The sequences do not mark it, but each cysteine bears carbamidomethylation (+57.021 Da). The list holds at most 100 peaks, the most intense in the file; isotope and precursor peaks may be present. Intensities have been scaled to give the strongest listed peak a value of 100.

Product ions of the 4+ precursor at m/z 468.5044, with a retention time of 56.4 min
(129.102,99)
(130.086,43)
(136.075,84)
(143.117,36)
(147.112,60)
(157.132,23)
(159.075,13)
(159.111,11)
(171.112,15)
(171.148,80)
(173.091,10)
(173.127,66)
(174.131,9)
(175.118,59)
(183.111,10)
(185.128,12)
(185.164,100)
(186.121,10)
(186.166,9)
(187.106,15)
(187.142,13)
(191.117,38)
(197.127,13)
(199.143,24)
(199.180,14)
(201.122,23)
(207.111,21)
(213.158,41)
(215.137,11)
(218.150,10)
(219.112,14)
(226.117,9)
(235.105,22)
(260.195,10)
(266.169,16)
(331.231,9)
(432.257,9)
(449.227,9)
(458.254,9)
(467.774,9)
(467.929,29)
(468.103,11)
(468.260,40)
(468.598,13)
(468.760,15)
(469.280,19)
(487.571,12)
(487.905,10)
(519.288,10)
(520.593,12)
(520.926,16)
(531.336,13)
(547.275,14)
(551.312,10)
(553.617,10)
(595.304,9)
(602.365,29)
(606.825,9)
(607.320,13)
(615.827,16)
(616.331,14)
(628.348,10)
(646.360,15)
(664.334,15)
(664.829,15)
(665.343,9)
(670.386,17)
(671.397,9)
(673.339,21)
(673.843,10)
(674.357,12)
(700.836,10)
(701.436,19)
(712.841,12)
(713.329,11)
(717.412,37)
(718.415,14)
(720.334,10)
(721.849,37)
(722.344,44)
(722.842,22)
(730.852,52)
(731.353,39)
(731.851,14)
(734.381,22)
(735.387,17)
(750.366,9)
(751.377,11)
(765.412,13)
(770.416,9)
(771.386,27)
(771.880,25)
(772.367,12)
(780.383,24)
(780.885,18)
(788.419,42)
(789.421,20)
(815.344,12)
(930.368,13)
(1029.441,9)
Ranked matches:
* IVVVDDEQ[+0.9840]AVRDSLRR | 0.95
Mods: deamidation on Q8 | Calculated monoisotopic mass: 1869.9908 Da | Explained intensity: 34% | Bonds covered: 9 of 15 | Neutral mass: 1869.988 Da | Order not fixed by the main ion series: I1-V2, Q8-R11, S13-R15
Ion assignments:
175.118  y_1
531.336  y_4
266.169  y_4^2
646.360  y_5
551.312  y_9^2
615.827  y_10^2
673.339  y_11^2
449.227  y_11^3
730.852  y_12^2
487.571  y_12^3
780.383  y_13^2
520.593  y_13^3
553.617  y_14^3
213.158  b_2
628.348  y_5-H2O
606.825  y_10-H2O^2
607.320  y_10-NH3^2
664.334  y_11-H2O^2
664.829  y_11-NH3^2
721.849  y_12-H2O^2
722.344  y_12-NH3^2
771.386  y_13-H2O^2
185.164  a_2
186.166  a_2 iso1
487.905  y_12^3 iso1
520.926  y_13^3 iso1
616.331  y_10^2 iso1
673.843  y_11^2 iso1
722.842  y_12-NH3^2 iso1
731.353  y_12^2 iso1
731.851  y_12^2 iso2
780.885  y_13^2 iso1

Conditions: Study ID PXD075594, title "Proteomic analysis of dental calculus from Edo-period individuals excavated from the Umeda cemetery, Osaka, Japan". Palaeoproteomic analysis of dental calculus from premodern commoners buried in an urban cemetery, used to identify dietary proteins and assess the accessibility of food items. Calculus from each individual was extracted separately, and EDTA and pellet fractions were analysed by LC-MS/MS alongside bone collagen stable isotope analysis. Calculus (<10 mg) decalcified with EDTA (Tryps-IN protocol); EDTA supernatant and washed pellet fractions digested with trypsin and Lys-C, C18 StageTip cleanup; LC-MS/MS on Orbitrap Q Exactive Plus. Experimental condition: organism: Homo sapiens; material: dental calculus (archaeological). The digestion used trypsin. MS2 spectra: HCD, acquired on Q Exactive Plus.